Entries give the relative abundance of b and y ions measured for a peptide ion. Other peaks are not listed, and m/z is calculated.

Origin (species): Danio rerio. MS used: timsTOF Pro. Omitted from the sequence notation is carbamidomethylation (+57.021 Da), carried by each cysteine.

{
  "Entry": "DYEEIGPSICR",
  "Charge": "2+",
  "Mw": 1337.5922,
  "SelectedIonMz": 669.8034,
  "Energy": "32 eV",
  "mz": [1060.51, 931.47, 802.42, 707.29, 689.34, 632.32, 537.18, 535.27, 448.23, 408.14, 335.15, 279.10],
  "int": [59, 41, 39, 45, 14, 35, 83, 27, 100, 88, 38, 92],
  "ann": ["y9", "y8", "y7", "b6", "y6", "y5", "b4", "y4", "y3", "b3", "y2", "b2"]
}

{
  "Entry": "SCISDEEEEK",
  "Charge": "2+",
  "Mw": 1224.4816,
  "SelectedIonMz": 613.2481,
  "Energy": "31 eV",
  "mz": [1079.38, 978.43, 865.34, 821.30, 778.31, 663.28, 563.21, 534.24, 448.19, 405.20, 361.15, 276.16, 248.07],
  "int": [44, 74, 100, 34, 50, 25, 20, 67, 27, 8, 39, 38, 73],
  "ann": ["b9", "y8", "y7", "b7", "y6", "y5", "b5", "y4", "b4", "y3", "b3", "y2", "b2"]
}

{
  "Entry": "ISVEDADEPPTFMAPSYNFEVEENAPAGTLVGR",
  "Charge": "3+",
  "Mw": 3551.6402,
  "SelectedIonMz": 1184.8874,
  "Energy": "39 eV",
  "mz": [1469.68, 1347.65, 1200.07, 1126.54, 1061.02, 1025.50, 956.42, 933.46, 859.37, 841.49, 770.45, 730.33, 721.37, 545.34, 444.29, 421.25, 331.21, 232.14],
  "int": [48, 69, 57, 100, 72, 49, 74, 33, 38, 48, 90, 51, 15, 36, 49, 15, 36, 64],
  "ann": ["y27 2+", "y25 2+", "y22 2+", "y21 2+", "y20 2+", "y19 2+", "b9", "y17 2+", "b8", "y9", "y8", "b7", "y14 2+", "y5", "y4", "y9 2+", "y3", "y2"]
}